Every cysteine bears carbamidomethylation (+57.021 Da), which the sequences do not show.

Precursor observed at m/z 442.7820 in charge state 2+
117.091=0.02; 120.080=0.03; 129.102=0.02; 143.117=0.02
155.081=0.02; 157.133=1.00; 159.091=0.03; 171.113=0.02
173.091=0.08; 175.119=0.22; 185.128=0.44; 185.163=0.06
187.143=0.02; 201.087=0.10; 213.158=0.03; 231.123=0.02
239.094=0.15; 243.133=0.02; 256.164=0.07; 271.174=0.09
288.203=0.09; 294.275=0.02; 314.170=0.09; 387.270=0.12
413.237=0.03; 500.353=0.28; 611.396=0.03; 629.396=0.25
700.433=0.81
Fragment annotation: 175.119 = y1 +R, 288.203 = y2 +L, 387.270 = y3 +V, 500.353 = y4 +I, 629.396 = y5 +E, 700.433 = y6 +A, 185.128 = b2 +AL, 256.164 = b3 +A, 271.174 = y2-17, 157.133 = a2, 173.091 = int(AE-28), 185.163 = int(IV-28), 201.087 = int(AE), 213.158 = int(IV), 243.133 = int(EI), 314.170 = int(LAE), 413.237 = int(AEIV)
Call: ALAEIVLR [99%]
Theoretical neutral mass: 883.5491 Da; Precursor mass error: +0.4 ppm; Bonds covered: 6 of 7; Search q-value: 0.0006; Residues whose order the peaks leave open: A1-L2

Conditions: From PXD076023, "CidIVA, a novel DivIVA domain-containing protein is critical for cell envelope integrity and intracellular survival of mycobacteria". Sample details: organism: Mycobacterium smegmatis; material: cell lysate immunoprecipitate; treatment: anti-FLAG pull-down; time: 12 h growth. Digest: trypsin. Mass spectrometer orbitrap, fragmentation HCD.